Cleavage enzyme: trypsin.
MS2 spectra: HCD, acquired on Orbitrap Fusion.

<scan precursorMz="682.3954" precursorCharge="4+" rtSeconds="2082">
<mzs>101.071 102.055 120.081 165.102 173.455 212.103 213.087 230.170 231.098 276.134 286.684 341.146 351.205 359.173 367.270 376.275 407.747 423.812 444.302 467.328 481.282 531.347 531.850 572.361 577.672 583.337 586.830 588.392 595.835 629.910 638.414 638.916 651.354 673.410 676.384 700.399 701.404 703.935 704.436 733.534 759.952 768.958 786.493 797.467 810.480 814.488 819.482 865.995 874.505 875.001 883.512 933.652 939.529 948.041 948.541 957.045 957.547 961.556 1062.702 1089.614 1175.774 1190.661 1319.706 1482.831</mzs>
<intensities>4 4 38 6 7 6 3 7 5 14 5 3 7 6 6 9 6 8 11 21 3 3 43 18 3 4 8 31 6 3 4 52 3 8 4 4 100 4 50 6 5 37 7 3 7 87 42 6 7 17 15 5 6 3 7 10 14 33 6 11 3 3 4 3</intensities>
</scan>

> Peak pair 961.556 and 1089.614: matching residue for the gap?
That is a gap of 128.058, so it matches glutamine (Q) (residue mass 128.059).

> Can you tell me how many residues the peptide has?
Its length is 17 residues.

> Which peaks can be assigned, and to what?
m/z 701.404: b4
m/z 814.488: b5
m/z 638.916: y7++
m/z 704.436: y8++
m/z 531.850: y5++
m/z 819.482: y10++
m/z 120.081: F immonium
m/z 768.958: y9++
m/z 961.556: b6
m/z 588.392: y6++
m/z 467.328: y4++
m/z 572.361: b3
m/z 875.001: y11-NH3++
m/z 883.512: y11++
m/z 276.134: internal-FQ
m/z 957.547: y12++ isotope
m/z 444.302: b2
m/z 1089.614: b7
m/z 957.045: y12++
m/z 376.275: y1
m/z 673.410: a4
m/z 423.812: y3++
m/z 786.493: a5
m/z 874.505: y11-H2O++
m/z 230.170: cleaved tag
m/z 948.541: y12-H2O++ isotope
m/z 810.480: y10-H2O++
m/z 367.270: y2++
m/z 1062.702: y5
m/z 733.534: y2
m/z 759.952: y9-H2O++
m/z 933.652: y4
m/z 231.098: internal-TE
m/z 101.071: Q immonium
m/z 102.055: E immonium
m/z 1319.706: b9
m/z 948.041: y12-H2O++
m/z 797.467: b5-NH3
m/z 213.087: internal-TE-H2O
m/z 629.910: y7-H2O++
m/z 1190.661: b8
m/z 1175.774: y6

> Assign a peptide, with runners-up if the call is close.
1) [+229.1629]-TLQEIFQTEMTIESIK[+229.1629]K[+229.1629], probability 0.99